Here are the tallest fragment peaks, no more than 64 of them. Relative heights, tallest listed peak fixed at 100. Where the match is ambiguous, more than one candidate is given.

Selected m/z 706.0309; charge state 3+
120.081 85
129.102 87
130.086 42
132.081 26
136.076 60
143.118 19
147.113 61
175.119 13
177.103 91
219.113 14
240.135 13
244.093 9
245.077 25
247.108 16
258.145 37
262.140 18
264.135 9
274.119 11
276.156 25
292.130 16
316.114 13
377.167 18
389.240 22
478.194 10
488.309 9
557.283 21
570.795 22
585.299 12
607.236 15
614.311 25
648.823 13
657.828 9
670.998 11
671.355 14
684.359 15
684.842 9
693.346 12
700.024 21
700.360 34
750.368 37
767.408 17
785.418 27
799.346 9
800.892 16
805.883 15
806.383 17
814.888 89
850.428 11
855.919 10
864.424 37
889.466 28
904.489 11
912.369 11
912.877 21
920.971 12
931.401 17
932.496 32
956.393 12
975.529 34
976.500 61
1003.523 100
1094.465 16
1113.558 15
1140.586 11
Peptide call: [+57.0215]-LREEVTFAHSSANEVLEK - weak, 45% / LRE[+57.0215]EVTFAHSSANEVLEK - very weak, 5% / LREE[+57.0215]VTFAHSSANEVLEK - very weak, 5%
The site of the modification is ambiguous.
Observed mass: 2115.071 Da
Assignments (first sequence): 147.113 = y_1, 276.156 = y_2, 389.240 = y_3, 488.309 = y_4, 889.466 = y_8, 976.500 = y_9, 1113.558 = y_10, 557.283 = y_10(2+), 585.299 = b_4, 785.418 = b_6, 1003.523 = b_8, 1140.586 = b_9, 570.795 = b_9(2+), 614.311 = b_10(2+), 657.828 = b_11(2+), 693.346 = b_12(2+), 750.368 = b_13(2+), 814.888 = b_14(2+), 864.424 = b_15(2+), 920.971 = b_16(2+), 129.102 = y_1-H2O, 130.086 = y_1-NH3, 258.145 = y_2-H2O, 767.408 = b_6-H2O, 648.823 = b_11-H2O(2+), 805.883 = b_14-H2O(2+), 806.383 = b_14-NH3(2+), 143.118 = a_1, 975.529 = a_8, 700.024 = p-H2O(3+), 700.360 = p-NH3(3+), 219.113 = internal FA, 244.093 = internal NE, 120.081 = F immonium

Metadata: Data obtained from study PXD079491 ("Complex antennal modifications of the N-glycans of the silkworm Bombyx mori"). Sample organism: Bombyx mori. Sample details: extract: HILIC glycopeptide enrichment, trypsin in-solution digest. Enzyme used for proteolysis: trypsin. Mass spectrometer: Q Exactive HF. Fragmentation method: HCD.